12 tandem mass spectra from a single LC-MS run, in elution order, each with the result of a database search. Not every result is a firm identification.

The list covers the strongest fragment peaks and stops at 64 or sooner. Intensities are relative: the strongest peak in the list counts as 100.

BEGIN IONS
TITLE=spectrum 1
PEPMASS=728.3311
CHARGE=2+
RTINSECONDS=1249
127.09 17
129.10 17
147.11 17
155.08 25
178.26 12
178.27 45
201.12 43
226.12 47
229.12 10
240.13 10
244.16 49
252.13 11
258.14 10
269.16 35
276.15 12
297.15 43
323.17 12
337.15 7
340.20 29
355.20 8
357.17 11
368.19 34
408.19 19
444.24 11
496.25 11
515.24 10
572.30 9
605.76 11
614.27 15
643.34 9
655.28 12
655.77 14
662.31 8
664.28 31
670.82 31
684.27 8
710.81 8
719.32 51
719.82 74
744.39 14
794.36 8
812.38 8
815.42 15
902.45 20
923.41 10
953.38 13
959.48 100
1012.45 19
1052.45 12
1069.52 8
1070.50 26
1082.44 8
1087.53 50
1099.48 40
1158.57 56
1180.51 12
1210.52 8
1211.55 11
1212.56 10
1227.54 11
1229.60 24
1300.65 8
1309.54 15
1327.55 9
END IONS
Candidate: unidentified

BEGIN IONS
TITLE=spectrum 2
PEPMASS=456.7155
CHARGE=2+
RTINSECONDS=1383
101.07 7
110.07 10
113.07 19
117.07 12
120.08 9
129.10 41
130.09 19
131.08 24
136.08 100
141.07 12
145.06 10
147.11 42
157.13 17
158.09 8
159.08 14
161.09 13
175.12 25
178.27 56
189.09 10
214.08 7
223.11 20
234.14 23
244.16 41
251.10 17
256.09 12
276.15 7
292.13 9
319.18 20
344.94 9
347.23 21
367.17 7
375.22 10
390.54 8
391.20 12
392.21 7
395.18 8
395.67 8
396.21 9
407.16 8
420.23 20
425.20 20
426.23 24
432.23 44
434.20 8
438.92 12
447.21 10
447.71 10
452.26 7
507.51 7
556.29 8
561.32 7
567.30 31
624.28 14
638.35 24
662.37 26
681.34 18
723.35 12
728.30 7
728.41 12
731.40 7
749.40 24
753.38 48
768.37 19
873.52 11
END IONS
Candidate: GSSNFC(pam)VK [favoured]
Fragment annotation:
117.07 a2
120.08 imm(F)
129.10 y1-18
130.09 y1-17
145.06 b2
147.11 y1
214.08 b3-18
420.23 y3
447.71 parent-18^2
567.30 y4
681.34 y5
768.37 y6

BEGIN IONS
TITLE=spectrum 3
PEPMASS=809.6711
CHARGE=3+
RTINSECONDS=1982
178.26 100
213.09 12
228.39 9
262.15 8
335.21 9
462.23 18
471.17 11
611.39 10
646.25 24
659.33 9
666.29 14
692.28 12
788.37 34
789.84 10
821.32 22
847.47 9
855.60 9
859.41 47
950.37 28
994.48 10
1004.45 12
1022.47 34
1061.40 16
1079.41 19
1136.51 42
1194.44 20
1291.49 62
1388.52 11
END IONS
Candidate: R(me)ASVC(cam)AEAYNPDEEEDDAESR [favoured]; else RASVC(cam)AE(me)AYNPDEEEDDAESR [outside chance]
Positional isomers that this scan does not fully resolve.
Fragment annotation (best match):
213.09 PD internal
262.15 y2
462.23 y4
471.17 PDEE internal
646.25 y11^2
659.33 b6
666.29 b12-17^2
692.28 y6
788.37 b7
821.32 y7
859.41 b8
950.37 y8
1004.45 b9-18
1022.47 b9
1061.40 y9-18
1079.41 y9
1136.51 b10
1194.44 y10
1291.49 y11
1388.52 y12-17

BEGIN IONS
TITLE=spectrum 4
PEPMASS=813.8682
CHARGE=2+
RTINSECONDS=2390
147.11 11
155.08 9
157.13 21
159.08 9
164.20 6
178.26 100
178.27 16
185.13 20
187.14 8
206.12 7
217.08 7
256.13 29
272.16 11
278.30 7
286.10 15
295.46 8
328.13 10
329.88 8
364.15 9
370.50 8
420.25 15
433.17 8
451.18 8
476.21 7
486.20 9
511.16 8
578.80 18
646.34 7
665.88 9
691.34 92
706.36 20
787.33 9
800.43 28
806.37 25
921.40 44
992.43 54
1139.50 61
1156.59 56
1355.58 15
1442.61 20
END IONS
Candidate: IASSEFADDPC(pam)SSVK [favoured]
Fragment annotation:
147.11 y1
157.13 a2
159.08 AS internal
185.13 b2
217.08 SE internal
272.16 b3
364.15 SEF internal
420.25 y4
451.18 SSEF internal
691.34 y6
806.37 y7
921.40 y8
992.43 y9
1139.50 y10
1355.58 y12
1442.61 y13

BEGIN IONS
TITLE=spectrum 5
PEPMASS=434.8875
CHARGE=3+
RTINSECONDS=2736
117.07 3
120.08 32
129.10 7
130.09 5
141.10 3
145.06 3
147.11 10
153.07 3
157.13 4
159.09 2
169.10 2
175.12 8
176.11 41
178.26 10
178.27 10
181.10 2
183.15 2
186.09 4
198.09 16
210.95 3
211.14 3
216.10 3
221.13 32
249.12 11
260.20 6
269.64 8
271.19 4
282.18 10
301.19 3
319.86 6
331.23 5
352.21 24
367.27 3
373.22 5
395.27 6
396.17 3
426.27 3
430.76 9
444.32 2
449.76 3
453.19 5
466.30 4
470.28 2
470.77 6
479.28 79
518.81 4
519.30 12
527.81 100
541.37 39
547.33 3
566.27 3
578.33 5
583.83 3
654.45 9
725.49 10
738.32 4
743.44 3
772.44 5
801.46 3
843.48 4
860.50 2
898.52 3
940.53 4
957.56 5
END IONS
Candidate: unassigned

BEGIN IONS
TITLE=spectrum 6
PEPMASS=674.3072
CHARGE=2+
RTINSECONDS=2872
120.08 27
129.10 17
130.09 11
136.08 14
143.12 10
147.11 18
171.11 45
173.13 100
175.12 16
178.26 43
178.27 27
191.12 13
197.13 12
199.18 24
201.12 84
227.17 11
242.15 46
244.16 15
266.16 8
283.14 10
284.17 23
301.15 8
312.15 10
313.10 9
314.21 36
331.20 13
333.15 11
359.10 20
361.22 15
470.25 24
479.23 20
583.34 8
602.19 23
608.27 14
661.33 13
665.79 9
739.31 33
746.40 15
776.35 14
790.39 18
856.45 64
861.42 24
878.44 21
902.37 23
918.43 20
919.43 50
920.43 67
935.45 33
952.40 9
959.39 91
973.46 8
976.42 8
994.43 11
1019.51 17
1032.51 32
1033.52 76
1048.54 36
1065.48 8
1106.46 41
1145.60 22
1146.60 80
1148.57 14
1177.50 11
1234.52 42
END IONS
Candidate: IGAFGYMEC(pam)SAK [favoured]
Fragment annotation:
120.08 imm(F)
129.10 y1-18
130.09 y1-17
136.08 imm(Y)
143.12 a2
147.11 y1
171.11 b2
201.12 y2-17
242.15 b3
333.15 GAFG internal
479.23 y4
608.27 y5
665.79 parent-17^2
739.31 y6
902.37 y7
959.39 y8
1106.46 y9
1177.50 y10
1234.52 y11

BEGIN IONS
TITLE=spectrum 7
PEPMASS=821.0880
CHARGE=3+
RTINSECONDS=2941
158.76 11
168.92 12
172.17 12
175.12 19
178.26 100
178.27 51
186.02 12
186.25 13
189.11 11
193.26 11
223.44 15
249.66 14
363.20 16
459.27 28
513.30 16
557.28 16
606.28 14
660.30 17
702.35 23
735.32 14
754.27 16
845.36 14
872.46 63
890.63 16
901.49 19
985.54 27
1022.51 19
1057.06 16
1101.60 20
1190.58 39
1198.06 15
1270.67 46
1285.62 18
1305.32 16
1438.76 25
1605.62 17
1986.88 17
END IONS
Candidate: MKEPSSPPPAPAPSTLGLQDGNLR selected as M+1 [probable]
Fragment annotation:
175.12 y1
363.20 PPPA internal
459.27 y4
660.30 b6
702.35 y6
872.46 y8
985.54 y9
1190.58 b12
1270.67 y12
1438.76 y14

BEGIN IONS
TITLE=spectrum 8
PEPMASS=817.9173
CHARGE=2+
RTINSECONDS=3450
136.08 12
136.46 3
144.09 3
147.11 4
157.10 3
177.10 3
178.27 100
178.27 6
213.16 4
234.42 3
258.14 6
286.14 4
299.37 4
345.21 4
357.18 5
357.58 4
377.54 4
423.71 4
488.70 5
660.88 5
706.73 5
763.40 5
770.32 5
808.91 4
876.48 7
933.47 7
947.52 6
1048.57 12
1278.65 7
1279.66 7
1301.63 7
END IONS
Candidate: VGEATETALTC(cam)LVE(me)K [uncertain]
Fragment annotation:
147.11 y1
157.10 b2
258.14 a3
286.14 b3
357.18 b4
763.40 y6
808.91 parent-18^2
876.48 y7
947.52 y8
1048.57 y9
1278.65 y11
1279.66 y11 iso1

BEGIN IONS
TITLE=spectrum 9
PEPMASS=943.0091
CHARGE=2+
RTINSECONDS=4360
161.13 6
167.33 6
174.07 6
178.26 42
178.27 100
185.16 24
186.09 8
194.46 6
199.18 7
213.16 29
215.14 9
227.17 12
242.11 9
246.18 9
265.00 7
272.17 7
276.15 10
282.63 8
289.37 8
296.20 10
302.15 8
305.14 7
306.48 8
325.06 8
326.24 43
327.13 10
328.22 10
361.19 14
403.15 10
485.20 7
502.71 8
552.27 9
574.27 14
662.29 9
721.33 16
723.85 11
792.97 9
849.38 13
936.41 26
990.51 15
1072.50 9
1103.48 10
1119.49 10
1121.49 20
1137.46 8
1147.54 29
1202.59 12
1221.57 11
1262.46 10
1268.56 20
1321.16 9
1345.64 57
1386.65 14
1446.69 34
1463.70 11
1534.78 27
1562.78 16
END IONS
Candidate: VILITPTPLC(cam)E(me)TAWEK [outside chance]
Fragment annotation:
185.16 a2
213.16 b2
276.15 y2
326.24 b3
328.22 LIT internal
574.27 y9^2
723.85 y12^2
1147.54 y9
1345.64 y11
1446.69 y12

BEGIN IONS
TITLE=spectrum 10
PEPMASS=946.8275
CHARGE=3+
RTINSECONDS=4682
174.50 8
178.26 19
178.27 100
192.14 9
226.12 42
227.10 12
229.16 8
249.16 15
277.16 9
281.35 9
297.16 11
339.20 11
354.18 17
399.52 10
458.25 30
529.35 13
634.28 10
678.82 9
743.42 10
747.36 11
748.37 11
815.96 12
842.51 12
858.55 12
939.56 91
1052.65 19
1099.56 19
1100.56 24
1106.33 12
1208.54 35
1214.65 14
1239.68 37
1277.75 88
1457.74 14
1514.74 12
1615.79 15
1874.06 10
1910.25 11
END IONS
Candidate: EPEPAQLN(deam)GAAEPGAGAPQLPEALLLQR [probable]
Fragment annotation:
226.12 PGA internal
227.10 b2
297.16 PAQ internal
339.20 PQL internal
354.18 GAPQ internal
529.35 y4
634.28 b6-18
747.36 b7-18
815.96 y16^2
842.51 y7
939.56 y8
1052.65 y9
1208.54 b12
1277.75 y11

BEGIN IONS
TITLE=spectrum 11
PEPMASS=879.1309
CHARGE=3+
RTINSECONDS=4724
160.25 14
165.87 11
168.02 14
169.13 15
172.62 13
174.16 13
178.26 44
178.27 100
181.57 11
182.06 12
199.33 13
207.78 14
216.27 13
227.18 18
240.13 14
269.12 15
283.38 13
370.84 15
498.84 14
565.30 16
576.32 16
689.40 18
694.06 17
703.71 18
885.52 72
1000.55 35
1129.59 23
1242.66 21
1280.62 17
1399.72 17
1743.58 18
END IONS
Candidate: EKPWVDQNSPVLLEDPVLC(pam)ALAK [outside chance]
Fragment annotation:
240.13 b2-18
565.30 y10^2
576.32 y5
689.40 y6
885.52 y8
1000.55 y9
1129.59 y10
1242.66 y11
1280.62 b11

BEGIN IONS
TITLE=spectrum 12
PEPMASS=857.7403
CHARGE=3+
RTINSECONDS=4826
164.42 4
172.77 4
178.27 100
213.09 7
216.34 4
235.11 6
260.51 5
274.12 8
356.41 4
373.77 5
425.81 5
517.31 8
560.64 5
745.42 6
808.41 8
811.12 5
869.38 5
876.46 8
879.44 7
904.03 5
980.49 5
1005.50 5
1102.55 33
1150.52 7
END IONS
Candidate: DFYKN(deam)GTVM(ox)APDLPEMLDLAGTR [uncertain]
Fragment annotation:
235.11 a2
517.31 y5
745.42 y7
876.46 y8
1005.50 y9
1102.55 y10

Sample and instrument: Experimental condition: organism: Papio (baboon). The protease here was trypsin. Precursors were fragmented using HCD; instrument: Orbitrap Fusion Lumos.